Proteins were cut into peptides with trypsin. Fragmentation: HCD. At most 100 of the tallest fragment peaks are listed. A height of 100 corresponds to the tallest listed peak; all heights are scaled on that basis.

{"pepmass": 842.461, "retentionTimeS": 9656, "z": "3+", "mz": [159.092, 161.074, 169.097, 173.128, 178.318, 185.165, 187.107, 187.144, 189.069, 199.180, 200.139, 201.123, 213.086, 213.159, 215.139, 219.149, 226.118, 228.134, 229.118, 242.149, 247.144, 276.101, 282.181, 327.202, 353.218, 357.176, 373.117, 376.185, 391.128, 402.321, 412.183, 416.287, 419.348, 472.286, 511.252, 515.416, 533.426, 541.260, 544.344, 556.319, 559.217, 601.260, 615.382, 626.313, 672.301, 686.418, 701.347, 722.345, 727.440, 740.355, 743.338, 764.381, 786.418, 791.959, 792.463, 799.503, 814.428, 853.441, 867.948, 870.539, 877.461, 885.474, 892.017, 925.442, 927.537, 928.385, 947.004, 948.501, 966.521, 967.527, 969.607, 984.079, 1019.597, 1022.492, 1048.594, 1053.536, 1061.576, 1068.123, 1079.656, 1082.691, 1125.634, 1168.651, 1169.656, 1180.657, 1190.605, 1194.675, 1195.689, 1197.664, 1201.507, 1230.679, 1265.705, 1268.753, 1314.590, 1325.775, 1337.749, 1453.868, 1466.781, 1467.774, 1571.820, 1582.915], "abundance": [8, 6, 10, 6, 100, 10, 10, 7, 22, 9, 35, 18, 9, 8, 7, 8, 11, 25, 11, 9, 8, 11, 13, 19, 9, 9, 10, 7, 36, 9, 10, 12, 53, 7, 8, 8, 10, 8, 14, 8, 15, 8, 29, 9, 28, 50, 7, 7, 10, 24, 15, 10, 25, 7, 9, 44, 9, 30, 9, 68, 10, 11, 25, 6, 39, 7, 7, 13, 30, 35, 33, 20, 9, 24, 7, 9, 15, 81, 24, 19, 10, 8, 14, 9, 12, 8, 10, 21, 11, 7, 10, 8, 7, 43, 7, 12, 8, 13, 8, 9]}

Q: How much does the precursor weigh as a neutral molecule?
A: The m/z less the proton mass (1.00728), all multiplied by 3, is 2524.361 Da.

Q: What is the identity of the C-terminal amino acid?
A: K, lysine.

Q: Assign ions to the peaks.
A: [(1068.123, "y22^2"), (870.539, "y9"), (686.418, "y7"), (799.503, "y8"), (1325.775, "y14"), (927.537, "y19^2"), (391.128, "b4"), (969.607, "y10"), (615.382, "y6"), (672.301, "b7"), (892.017, "y18^2"), (189.069, "b2"), (1197.664, "y25^2"), (984.079, "y20^2"), (327.202, "int. ALAA"), (1082.691, "y11"), (201.123, "int. TV"), (559.217, "b6"), (743.338, "b8"), (544.344, "y5"), (282.181, "int. PAL"), (1453.868, "y15"), (416.287, "y4"), (276.101, "b3"), (229.118, "int. VE"), (169.097, "int. PA"), (1125.634, "y23^2"), (373.117, "b4-18"), (727.440, "y15^2"), (185.165, "int. LV-28"), (792.463, "y16^2+i"), (357.176, "int. GGEL"), (353.218, "int. PALA"), (1582.915, "y16"), (213.086, "int. DP"), (1019.597, "y21^2"), (213.159, "int. LV"), (1268.753, "y13"), (791.959, "y16^2"), (722.345, "b15^2"), (161.074, "a2"), (925.442, "b10-18"), (173.128, "int. TV-28")]

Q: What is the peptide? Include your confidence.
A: MGSDPALATVEKGGELVALAAQGLVK
Certainty: near certain